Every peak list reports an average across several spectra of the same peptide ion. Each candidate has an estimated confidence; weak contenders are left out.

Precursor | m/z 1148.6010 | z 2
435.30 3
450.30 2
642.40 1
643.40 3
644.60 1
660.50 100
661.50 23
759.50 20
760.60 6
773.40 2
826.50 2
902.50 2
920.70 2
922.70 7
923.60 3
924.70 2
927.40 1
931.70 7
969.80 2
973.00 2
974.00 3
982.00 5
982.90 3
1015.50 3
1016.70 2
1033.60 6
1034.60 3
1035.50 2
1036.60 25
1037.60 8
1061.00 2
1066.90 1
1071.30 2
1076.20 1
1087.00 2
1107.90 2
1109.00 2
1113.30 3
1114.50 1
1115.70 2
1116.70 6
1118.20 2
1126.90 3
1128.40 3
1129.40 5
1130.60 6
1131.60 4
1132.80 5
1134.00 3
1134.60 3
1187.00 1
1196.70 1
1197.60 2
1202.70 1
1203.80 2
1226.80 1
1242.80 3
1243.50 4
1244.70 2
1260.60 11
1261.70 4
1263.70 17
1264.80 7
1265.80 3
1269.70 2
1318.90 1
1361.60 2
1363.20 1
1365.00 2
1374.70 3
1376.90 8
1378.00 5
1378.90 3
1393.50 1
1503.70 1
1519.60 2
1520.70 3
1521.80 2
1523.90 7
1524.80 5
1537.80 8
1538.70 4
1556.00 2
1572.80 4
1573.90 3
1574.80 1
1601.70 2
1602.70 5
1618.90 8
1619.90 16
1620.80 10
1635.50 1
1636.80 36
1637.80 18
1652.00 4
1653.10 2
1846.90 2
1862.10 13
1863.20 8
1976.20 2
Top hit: M[+15.9949]WTPLQFININYVPLQFR 99%
Modifications: oxidation on M1
Protein: Peroxisomal membrane protein 2 (Pxmp2, Q07066)
Taxon: Rattus norvegicus
Fragment assignments: 450.30 y3+ | 660.50 y5+ | 759.50 y6+ | 922.70 y7+ | 1036.60 y8+ | 1263.70 y10+ | 1376.90 y11+ | 1523.90 y12+ | 1652.00 y13+ | 1862.10 y15+ | 931.70 y15++ | 435.30 b3+ | 773.40 b6+ | 1033.60 b8+ | 1260.60 b10+ | 1374.70 b11+ | 1537.80 b12+ | 1636.80 b13+ | 643.40 y5-NH3+ | 902.50 b7-H2O+ | 1015.50 b8-H2O+ | 1130.60 b9-NH3+ | 1242.80 b10-H2O+ | 1520.70 b12-NH3+ | 1618.90 b13-H2O+ | 1619.90 b13-NH3+ | 644.60 y5-NH3+ M+1 | 661.50 y5+ M+1 | 760.60 y6+ M+1 | 923.60 y7+ M+1 | 1034.60 b8+ M+1 | 1037.60 y8+ M+1 | 1131.60 b9-NH3+ M+1 | 1261.70 b10+ M+1 | 1264.80 y10+ M+1 | 1378.00 y11+ M+1 | 1521.80 b12-NH3+ M+1 | 1524.80 y12+ M+1 | 1538.70 b12+ M+1 | 1620.80 b13-NH3+ M+1 | 1637.80 b13+ M+1 | 1653.10 y13+ M+1 | 1863.20 y15+ M+1

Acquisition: Sample species: Rattus norvegicus. Peptide fragmentation: CID. Fragment m/z values are accurate only to about 0.5.